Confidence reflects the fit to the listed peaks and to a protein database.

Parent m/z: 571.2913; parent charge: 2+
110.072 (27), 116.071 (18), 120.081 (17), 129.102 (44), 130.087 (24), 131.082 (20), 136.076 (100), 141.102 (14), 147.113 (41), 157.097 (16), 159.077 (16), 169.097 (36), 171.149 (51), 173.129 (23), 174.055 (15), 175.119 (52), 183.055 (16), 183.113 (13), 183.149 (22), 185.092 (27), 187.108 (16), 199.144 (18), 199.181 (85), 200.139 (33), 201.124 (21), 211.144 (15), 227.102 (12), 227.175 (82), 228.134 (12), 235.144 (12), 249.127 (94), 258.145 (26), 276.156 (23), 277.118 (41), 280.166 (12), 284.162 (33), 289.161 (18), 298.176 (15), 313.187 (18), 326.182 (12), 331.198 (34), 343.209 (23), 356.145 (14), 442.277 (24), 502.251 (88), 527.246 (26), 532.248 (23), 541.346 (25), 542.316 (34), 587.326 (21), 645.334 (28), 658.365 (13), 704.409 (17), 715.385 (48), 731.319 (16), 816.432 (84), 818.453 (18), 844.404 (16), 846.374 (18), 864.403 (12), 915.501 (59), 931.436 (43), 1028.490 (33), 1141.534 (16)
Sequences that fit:
#1 LPSLNDPEEK (0.99)
Mods: none
Chemical formula: C49H80N12O19
Precursor error: +1.6 ppm
Intensity explained: 22%
Backbone bonds with an ion: 7 of 9
Order not shown by the fragments: N5-D6, P7-E8
Peak labels: 502.251 -> y4, 129.102 -> y1-H2O, 931.436 -> y8, 147.113 -> y1, 1028.490 -> y9, 258.145 -> y2-H2O, 130.087 -> y1-NH3, 276.156 -> y2, 183.149 -> a2, 731.319 -> y6, 844.404 -> y7, 211.144 -> b2, 298.176 -> b3, 280.166 -> b3-H2O

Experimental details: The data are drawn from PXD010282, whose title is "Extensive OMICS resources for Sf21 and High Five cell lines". Species listed for the study: Spodoptera frugiperda and Trichoplusia ni. Protease: trypsin. Where isotope peaks gave a fragment's charge, it was converted to its singly charged m/z.